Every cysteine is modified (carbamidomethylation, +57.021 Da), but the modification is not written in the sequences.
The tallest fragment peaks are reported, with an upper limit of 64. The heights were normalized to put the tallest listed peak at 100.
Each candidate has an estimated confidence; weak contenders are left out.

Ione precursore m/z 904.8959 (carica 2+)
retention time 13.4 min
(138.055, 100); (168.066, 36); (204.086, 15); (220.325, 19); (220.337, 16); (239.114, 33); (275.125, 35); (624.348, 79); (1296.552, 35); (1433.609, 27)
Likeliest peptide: THHHSCCQHPPSPAR [0.90]
Modified residues: only the fixed ones | Chemical formula: C73H109N29O22S2 | Monoisotopic mass: 1807.7743 Da | Bonds covered: 4 of 14 | Source protein: Extracellular matrix protein 1 (ECM1, F6QYS3) | Taxon: Equus caballus | Order taken from the database: T1-H2, S5-H9, P10-R15
Fragment ions: 239.114 (b2); 275.125 (internal HH); 624.348 (y6); 1296.552 (y11); 1433.609 (y12)

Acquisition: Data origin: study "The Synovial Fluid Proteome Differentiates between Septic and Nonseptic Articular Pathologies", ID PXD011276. Sample source (organism): Equus caballus. Recorded for this sample: material: synovial fluid; health: healthy; collection: post mortem, abattoir; extract: ProteoMiner low-abundance protein enrichment, on-bead tryptic digest. The protein sample was treated with trypsin for digestion. Acquisition was done on Q Exactive.